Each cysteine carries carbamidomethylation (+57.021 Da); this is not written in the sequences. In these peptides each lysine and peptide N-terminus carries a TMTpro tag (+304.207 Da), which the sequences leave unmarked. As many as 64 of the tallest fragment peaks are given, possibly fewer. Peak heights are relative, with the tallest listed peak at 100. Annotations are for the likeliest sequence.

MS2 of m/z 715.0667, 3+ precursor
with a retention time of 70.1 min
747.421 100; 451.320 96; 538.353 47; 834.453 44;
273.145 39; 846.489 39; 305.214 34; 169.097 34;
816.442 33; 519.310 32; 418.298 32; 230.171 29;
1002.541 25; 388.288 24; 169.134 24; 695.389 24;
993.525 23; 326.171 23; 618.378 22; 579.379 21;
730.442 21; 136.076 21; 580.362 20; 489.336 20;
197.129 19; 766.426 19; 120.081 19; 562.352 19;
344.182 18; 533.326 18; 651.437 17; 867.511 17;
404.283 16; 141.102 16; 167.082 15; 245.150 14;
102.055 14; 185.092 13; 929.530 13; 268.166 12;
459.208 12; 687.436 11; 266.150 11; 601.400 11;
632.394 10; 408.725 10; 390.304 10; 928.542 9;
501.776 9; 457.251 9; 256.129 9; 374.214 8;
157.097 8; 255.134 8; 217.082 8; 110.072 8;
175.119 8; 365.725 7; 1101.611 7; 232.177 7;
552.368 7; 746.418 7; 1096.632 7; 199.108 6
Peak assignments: 451.32 (y(1) +K), 538.35 (y(2) +S), 651.44 (y(3) +I), 867.51 (y(5) +SE), 418.30 (b(1) +L), 533.33 (b(2) +D), 632.39 (b(3) +V), 747.42 (b(4) +D), 846.49 (b(5) +V), 993.53 (b(6) +M(+15.99)), 929.53 (b(6)-CH4SO), 390.30 (a(1)), 102.06 (Imm-E), 305.21 (intact tag)
Possible identities: {"LDVDVM(+15.99)PSVSEISK": "very strong, 99%"}
Monoisotopic mass: 2142.1739 Da
Explained intensity: 36%
Bonds covered: 10 of 13
Neutral mass: 2142.178 Da
Stretches of unproven order: P7-V9, S10-E11
Probably co-isolated: VDVESPAVLAPAKEPTPAPVEVADEK (5+, m/z 715.01): 519.31 (b(2)), 580.36 (y(2)), 618.38 (b(3)), 695.39 (y(3)), 766.43 (y(4)), 834.45 (b(5)), 1002.54 (b(7)), 1101.61 (b(8))

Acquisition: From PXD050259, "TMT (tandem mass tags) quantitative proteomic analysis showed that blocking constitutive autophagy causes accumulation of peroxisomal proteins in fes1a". Organism: Arabidopsis thaliana. Digestion protease: trypsin. The spectra come from Q Exactive HF, and fragmentation was by HCD.